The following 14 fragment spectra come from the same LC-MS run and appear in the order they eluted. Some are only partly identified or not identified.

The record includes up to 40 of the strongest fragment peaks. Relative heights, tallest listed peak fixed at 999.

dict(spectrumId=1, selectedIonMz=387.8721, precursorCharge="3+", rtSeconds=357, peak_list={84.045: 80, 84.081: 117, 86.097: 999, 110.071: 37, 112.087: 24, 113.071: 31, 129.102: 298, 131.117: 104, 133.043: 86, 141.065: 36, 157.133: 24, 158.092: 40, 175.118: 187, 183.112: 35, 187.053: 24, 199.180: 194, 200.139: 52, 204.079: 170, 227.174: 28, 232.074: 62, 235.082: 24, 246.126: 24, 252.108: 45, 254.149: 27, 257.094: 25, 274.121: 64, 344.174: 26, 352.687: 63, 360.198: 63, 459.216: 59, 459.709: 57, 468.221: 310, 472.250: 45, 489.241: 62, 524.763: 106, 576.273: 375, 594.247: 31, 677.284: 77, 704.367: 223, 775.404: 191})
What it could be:
- ILC[+57.0215]AKSENAR [very strong]
Calculated mass: 1160.5972 Da | Explained intensity: 81%
Labelled peaks:
84.045	immonium E-H2O
84.081	immonium K-NH3
86.097	immonium L/I
112.087	immonium R-NH3
133.043	immonium C(cam)
158.092	y1-NH3+
175.118	y1+
199.180	a2+
200.139	int AK
204.079	int C[+57.0215]A-CO
227.174	b2+
232.074	int C[+57.0215]A
246.126	int LC[+57.0215]-CO
274.121	int LC[+57.0215]
344.174	y6-NH3++
352.687	y6++
360.198	y3+
459.216	y8-H2O++
459.709	y8-NH3++
468.221	y8++
489.241	y4+
524.763	y9++
576.273	y5+
704.367	y6+
775.404	y7+

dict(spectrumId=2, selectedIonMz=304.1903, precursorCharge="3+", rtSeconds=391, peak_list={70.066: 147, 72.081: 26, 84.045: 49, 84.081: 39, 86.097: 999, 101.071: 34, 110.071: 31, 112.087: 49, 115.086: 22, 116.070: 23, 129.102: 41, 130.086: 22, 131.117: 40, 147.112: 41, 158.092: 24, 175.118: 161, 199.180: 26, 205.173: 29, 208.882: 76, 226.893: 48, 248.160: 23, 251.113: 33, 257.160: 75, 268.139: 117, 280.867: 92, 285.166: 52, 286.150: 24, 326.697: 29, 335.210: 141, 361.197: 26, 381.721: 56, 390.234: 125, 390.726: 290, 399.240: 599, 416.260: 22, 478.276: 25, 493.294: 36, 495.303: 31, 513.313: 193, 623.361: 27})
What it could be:
- LQRPQLR [very strong]
Calculated mass: 909.5508 Da | Explained intensity: 75%
Labelled peaks:
70.066	immonium P
84.045	immonium Q-NH3
86.097	immonium L/I
101.071	immonium Q
112.087	immonium R-NH3
158.092	y1-NH3+
175.118	y1+
257.160	y4++
285.166	int QR
326.697	y5-NH3++
335.210	y5++
390.726	y6-NH3++
399.240	y6++
416.260	y3+
478.276	b4-NH3+
495.303	b4+
513.313	y4+
623.361	b5+

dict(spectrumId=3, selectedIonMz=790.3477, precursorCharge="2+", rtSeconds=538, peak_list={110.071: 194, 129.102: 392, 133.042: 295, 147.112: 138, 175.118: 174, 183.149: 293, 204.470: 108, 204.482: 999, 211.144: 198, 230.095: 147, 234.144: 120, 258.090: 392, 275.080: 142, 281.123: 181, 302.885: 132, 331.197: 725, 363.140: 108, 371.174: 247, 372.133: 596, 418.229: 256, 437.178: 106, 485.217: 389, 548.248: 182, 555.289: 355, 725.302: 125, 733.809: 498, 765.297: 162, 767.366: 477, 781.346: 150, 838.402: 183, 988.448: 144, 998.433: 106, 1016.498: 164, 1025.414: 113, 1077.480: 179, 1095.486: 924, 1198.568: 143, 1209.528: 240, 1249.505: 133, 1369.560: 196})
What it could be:
- LPC[+57.0215]NPC[+57.0215]APDHSPSK [strong]
Calculated mass: 1578.6919 Da | Explained intensity: 79%
Labelled peaks:
110.071	immonium H
129.102	y1-H2O+
133.042	immonium C(cam)
147.112	y1+
183.149	a2+
211.144	b2+
230.095	int PC[+57.0215]-CO
234.144	y2+
258.090	int PC[+57.0215]
275.080	int C[+57.0215]N
331.197	y3+
371.174	b3+
372.133	int PC[+57.0215]N
418.229	y4+
437.178	int PDHS
485.217	b4+
548.248	y10++
555.289	y5+
725.302	y13-NH3++
733.809	y13++
767.366	y7+
781.346	parent-H2O++
838.402	y8+
998.433	y9+
1025.414	b9+
1077.480	y10-H2O+
1095.486	y10+
1209.528	y11+
1249.505	b11+
1369.560	y12+

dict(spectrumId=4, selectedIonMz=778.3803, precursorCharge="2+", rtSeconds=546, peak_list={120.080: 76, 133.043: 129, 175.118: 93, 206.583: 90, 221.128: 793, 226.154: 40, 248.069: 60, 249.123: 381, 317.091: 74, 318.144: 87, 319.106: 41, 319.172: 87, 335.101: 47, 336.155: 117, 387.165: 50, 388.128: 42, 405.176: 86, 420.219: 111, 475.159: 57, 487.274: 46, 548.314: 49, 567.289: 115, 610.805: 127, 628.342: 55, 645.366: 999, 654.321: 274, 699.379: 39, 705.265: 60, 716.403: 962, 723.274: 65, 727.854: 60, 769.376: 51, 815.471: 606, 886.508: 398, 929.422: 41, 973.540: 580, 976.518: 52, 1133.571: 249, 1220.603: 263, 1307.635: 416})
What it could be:
- TFSSC[+57.0215]SAVAPKTGSR [very strong]
Calculated mass: 1554.7460 Da | Explained intensity: 95%
Labelled peaks:
120.080	immonium F
133.043	immonium C(cam)
175.118	y1+
221.128	a2+
226.154	int PK
248.069	int SC[+57.0215]
249.123	b2+
317.091	int SSC[+57.0215]-H2O
318.144	b3-H2O+
319.106	int C[+57.0215]SA
319.172	y3+
335.101	int SSC[+57.0215]
336.155	b3+
405.176	b4-H2O+
420.219	y4+
487.274	y10++
548.314	y5+
567.289	y11++
610.805	y12++
628.342	y6-NH3+
645.366	y6+
654.321	y13++
699.379	y7-NH3+
716.403	y7+
723.274	b7-H2O+
727.854	y14++
769.376	parent-H2O++
815.471	y8+
886.508	y9+
973.540	y10+
1133.571	y11+
1220.603	y12+
1307.635	y13+

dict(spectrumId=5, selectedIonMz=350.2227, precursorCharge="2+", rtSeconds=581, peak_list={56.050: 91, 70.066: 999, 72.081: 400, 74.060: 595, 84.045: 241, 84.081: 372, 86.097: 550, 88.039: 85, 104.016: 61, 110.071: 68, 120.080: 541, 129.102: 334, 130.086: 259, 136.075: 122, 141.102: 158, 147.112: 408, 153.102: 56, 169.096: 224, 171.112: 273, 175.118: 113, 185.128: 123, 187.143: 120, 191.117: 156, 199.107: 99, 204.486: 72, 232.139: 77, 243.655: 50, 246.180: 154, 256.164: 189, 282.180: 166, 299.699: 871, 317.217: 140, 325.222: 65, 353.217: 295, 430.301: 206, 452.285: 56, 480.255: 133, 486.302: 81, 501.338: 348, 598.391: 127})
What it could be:
- TPALAVK [very strong]
Calculated mass: 698.4327 Da | Explained intensity: 78%
Labelled peaks:
70.066	immonium P
72.081	immonium V
74.060	a1+
84.081	immonium K-NH3
86.097	immonium L/I
129.102	y1-H2O+
130.086	y1-NH3+
141.102	int PA-CO
147.112	y1+
169.096	int PA
171.112	a2+
185.128	int AL
199.107	b2+
246.180	y2+
256.164	int ALA
282.180	int PAL
299.699	y6++
317.217	y3+
353.217	int PALA
430.301	y4+
452.285	int PALAV
501.338	y5+
598.391	y6+

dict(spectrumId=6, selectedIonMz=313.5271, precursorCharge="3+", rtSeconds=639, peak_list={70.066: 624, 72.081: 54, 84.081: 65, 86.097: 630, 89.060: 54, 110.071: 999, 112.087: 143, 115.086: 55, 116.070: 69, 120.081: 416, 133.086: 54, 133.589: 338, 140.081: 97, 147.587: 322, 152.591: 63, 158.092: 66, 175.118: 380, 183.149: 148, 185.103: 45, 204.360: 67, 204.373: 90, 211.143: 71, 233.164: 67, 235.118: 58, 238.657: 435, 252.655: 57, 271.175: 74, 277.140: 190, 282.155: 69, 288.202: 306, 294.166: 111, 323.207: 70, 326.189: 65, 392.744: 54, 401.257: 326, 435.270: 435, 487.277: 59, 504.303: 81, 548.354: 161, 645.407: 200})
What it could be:
- HRIPFLR [moderate]
- HRPIFLR [very weak]
Labelled peaks (best match):
70.066	immonium P
86.097	immonium L/I
110.071	immonium H
112.087	immonium R-NH3
120.081	immonium F
147.587	b2++
158.092	y1-NH3+
175.118	y1+
183.149	int IP-CO
211.143	int IP
252.655	b4++
271.175	y2-NH3+
277.140	b2-NH3+
288.202	y2+
294.166	b2+
323.207	y5++
326.189	b5++
392.744	y6-NH3++
401.257	y6++
435.270	y3+
487.277	b4-NH3+
504.303	b4+
645.407	y5+

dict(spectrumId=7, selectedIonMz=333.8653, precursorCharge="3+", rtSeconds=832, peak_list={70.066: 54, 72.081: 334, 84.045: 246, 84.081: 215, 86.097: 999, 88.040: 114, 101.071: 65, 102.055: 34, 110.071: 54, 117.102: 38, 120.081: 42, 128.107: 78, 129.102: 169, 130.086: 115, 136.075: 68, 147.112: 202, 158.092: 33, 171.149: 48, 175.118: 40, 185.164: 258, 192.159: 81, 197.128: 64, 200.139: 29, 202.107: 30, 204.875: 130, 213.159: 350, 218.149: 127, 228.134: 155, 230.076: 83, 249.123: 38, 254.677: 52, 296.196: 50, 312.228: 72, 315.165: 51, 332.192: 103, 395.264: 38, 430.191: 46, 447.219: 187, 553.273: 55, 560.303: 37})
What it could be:
- LVVQIDNAK [very strong]
Calculated mass: 998.5760 Da | Explained intensity: 79%
Labelled peaks:
72.081	immonium V
84.045	immonium Q-NH3
84.081	immonium K-NH3
86.097	immonium L/I
88.040	immonium D
101.071	immonium Q
129.102	y1-H2O+
130.086	y1-NH3+
147.112	y1+
185.164	a2+
200.139	y2-H2O+
213.159	b2+
218.149	y2+
228.134	int VQ
230.076	int DN
312.228	b3+
315.165	y3-NH3+
332.192	y3+
430.191	y4-NH3+
447.219	y4+
560.303	y5+

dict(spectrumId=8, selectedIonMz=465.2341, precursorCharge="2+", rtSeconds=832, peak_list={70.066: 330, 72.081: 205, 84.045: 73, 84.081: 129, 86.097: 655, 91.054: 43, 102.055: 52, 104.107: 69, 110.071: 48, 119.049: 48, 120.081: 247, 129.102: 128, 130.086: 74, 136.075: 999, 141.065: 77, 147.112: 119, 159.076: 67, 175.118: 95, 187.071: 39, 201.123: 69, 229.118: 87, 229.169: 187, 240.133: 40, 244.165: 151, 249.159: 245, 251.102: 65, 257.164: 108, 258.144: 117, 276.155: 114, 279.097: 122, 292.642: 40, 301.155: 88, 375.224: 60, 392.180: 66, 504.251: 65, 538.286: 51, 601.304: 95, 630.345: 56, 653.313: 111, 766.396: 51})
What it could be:
- YIDYVEK [very strong]
Calculated mass: 928.4542 Da | Explained intensity: 65%
Labelled peaks:
72.081	immonium V
84.045	immonium E-H2O
84.081	immonium K-NH3
86.097	immonium L/I
102.055	immonium E
129.102	y1-H2O+
130.086	y1-NH3+
136.075	immonium Y
147.112	y1+
201.123	int ID-CO
229.118	int ID
249.159	a2+
251.102	int DY-CO
258.144	y2-H2O+
276.155	y2+
279.097	int DY
375.224	y3+
392.180	b3+
538.286	y4+
653.313	y5+
766.396	y6+

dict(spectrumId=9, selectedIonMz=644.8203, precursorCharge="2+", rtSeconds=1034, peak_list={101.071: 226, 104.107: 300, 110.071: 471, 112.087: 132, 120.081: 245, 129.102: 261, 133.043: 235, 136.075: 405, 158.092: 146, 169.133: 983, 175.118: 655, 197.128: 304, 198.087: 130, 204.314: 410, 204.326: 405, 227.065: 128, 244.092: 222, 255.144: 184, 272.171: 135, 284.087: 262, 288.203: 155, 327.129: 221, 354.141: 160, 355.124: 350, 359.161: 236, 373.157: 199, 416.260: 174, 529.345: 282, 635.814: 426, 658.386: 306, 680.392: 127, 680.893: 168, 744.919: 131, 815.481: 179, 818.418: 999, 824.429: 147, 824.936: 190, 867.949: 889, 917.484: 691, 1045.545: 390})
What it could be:
- QDGAVC[+57.0215]ELQIR [very strong]
Calculated mass: 1287.6241 Da | Explained intensity: 47%
Labelled peaks:
101.071	a1+
112.087	immonium R-NH3
133.043	immonium C(cam)
158.092	y1-NH3+
175.118	y1+
227.065	b2-NH3+
244.092	b2+
284.087	b3-NH3+
288.203	y2+
354.141	b4-H2O+
355.124	b4-NH3+
416.260	y3+
529.345	y4+
635.814	parent-H2O++
658.386	y5+
818.418	y6+
917.484	y7+
1045.545	y9+

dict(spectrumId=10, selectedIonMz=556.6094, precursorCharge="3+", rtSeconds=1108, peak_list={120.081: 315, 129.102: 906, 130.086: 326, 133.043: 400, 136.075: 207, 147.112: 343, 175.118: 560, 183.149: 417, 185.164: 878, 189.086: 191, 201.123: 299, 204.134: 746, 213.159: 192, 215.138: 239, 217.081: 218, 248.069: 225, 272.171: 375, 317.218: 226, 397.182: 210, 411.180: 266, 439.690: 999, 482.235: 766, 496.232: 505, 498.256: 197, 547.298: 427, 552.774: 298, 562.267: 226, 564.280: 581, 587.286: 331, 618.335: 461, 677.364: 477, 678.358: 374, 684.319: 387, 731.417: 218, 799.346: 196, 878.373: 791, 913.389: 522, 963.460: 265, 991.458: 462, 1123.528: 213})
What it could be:
- [-17.0265]-QASHREEGILSC[+57.0215]IGK [very strong]
Calculated mass: 1666.8097 Da | Explained intensity: 49%
Labelled peaks:
129.102	y1-H2O+
130.086	y1-NH3+
133.043	immonium C(cam)
147.112	y1+
204.134	y2+
317.218	y3+
411.180	b7++
439.690	b8++
496.232	b9++
552.774	b10++
564.280	y5+
587.286	b11-H2O++
677.364	y6+
878.373	b8+
963.460	a9+
991.458	b9+

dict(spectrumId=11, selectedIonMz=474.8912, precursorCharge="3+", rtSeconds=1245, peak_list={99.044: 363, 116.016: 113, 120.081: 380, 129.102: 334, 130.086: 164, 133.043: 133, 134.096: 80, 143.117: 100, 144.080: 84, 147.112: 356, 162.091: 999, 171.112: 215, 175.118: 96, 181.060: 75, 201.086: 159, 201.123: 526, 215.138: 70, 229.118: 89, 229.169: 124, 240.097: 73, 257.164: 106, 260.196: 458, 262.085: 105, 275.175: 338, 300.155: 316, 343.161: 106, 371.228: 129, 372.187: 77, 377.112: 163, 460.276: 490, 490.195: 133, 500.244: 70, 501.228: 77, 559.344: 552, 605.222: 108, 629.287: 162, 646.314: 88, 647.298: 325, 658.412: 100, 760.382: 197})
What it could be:
- DLNM[+15.9949]DC[+57.0215]VVAEIK [very strong]
Calculated mass: 1421.6531 Da | Explained intensity: 48%
Labelled peaks:
129.102	y1-H2O+
130.086	y1-NH3+
133.043	immonium C(cam)
147.112	y1+
201.123	a2+
229.118	b2+
260.196	y2+
300.155	int VAE
343.161	b3+
371.228	y3-H2O+
377.112	int NM[+15.9949]D
460.276	y4+
490.195	b4+
559.344	y5+
605.222	b5+
658.412	y6+

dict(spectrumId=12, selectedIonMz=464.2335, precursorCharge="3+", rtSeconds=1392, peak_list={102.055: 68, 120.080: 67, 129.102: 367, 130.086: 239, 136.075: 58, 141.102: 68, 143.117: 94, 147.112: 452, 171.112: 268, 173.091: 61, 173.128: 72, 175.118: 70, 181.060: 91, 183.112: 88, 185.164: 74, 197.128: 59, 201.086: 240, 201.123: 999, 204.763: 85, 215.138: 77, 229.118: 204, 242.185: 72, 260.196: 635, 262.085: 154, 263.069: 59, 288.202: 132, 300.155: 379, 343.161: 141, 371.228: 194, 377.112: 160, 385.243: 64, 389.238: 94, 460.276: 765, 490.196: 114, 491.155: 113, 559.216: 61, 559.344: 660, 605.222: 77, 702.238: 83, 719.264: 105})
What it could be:
- VEM[+15.9949]NENVLGELK [very strong]
Calculated mass: 1389.6810 Da | Explained intensity: 65%
Labelled peaks:
102.055	immonium E
129.102	y1-H2O+
130.086	y1-NH3+
143.117	int LG-CO
147.112	y1+
171.112	int LG
201.123	a2+
229.118	b2+
242.185	y2-H2O+
260.196	y2+
262.085	int M[+15.9949]N
300.155	int LGE
343.161	int ENV
371.228	y3-H2O+
389.238	y3+
490.196	b4+
559.344	y5+

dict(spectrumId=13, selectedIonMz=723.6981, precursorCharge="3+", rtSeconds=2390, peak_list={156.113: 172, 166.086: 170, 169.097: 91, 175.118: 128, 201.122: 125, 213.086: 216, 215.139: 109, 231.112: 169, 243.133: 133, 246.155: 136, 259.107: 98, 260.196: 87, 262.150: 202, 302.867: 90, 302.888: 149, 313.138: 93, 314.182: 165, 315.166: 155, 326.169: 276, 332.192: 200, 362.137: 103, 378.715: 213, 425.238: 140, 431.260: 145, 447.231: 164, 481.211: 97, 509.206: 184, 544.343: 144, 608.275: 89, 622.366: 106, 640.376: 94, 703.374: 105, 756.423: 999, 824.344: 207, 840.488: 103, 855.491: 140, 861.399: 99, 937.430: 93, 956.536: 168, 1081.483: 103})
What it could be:
- VM[+15.9949]DFVTDLEFTVPDLVQGK [very strong]
Calculated mass: 2168.0711 Da | Explained intensity: 63%
Labelled peaks:
201.122	int VT
213.086	int PD
215.139	int LE-CO
243.133	int LE
314.182	y3-H2O+
315.166	y3-NH3+
326.169	int PDL
332.192	y3+
362.137	b3+
378.715	y7++
425.238	int VPDL
431.260	y4+
481.211	a4+
509.206	b4+
544.343	y5+
608.275	b5+
756.423	y7+
824.344	b7+
855.491	y8+
937.430	b8+
956.536	y9+

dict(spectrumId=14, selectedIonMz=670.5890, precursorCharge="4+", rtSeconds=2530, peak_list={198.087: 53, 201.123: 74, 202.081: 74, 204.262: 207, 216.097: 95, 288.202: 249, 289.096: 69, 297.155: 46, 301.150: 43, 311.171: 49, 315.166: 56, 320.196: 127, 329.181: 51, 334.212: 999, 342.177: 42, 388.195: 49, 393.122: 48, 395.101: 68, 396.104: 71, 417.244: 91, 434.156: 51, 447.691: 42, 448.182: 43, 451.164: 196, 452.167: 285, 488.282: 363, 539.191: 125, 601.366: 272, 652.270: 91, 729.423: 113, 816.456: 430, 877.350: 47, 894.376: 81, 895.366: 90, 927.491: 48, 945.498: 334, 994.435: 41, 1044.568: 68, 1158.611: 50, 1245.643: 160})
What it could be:
- YSC[+57.0215]QLNQVQSLISNVESQLAEIR [very strong]
Calculated mass: 2678.3334 Da | Explained intensity: 59%
Labelled peaks:
198.087	int QS-H2O
201.123	int SL
202.081	int SN
216.097	int QS
288.202	y2+
289.096	int C[+57.0215]Q
297.155	int VQS-H2O
301.150	int SNV
311.171	int QSL-H2O
315.166	int VQS
329.181	int QSL
342.177	int NQV
393.122	b3-H2O+
417.244	y3+
488.282	y4+
539.191	b4+
601.366	y5+
652.270	b5+
729.423	y6+
816.456	y7+
877.350	b7-NH3+
894.376	b7+
927.491	y8-H2O+
945.498	y8+
1044.568	y9+
1158.611	y10+
1245.643	y11+

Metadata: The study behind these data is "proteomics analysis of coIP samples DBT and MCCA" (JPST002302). Derived from Mus musculus. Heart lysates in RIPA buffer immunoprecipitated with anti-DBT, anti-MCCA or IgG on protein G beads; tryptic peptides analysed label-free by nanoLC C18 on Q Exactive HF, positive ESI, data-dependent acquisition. Sample details: treatment: anti-MCCA antibody pull-down. The proteins underwent trypsin digestion. These are HCD spectra.